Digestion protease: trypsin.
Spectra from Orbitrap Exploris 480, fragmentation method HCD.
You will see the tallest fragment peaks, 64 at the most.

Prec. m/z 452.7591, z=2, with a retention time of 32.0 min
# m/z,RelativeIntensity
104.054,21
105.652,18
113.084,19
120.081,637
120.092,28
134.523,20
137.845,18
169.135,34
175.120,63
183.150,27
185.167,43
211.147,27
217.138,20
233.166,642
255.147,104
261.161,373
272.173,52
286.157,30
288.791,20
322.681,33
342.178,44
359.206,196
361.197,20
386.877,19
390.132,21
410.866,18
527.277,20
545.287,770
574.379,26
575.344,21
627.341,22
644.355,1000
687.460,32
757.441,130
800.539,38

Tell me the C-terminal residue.
The residue is arginine (R).

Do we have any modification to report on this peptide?
No modification to report.

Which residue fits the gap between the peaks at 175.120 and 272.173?
The distance between the peaks is 97.053, which fits the residue mass of proline (P), 97.053.

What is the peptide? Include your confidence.
FLVWSPR
Confidence: 0.99

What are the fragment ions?
y5: 644.355
y4: 545.287
a2: 233.166
imm(F): 120.081
b2: 261.161
y3: 359.206
y6: 757.441
y2-17: 255.147
y1: 175.120
y2: 272.173
y3-17: 342.178
y5^2: 322.681
int VW: 286.157
y4-18: 527.277

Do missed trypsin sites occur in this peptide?
Count: 0.

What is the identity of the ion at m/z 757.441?
m/z 757.441 represents y6, namely the last 6 residues (LVWSPR), charge 1+.

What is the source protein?
GGDEF domain-containing protein (C3Y92_04205, A0A4P6HIU9, Solidesulfovibrio carbinolicus), residues 334 to 340.

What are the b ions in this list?
b2.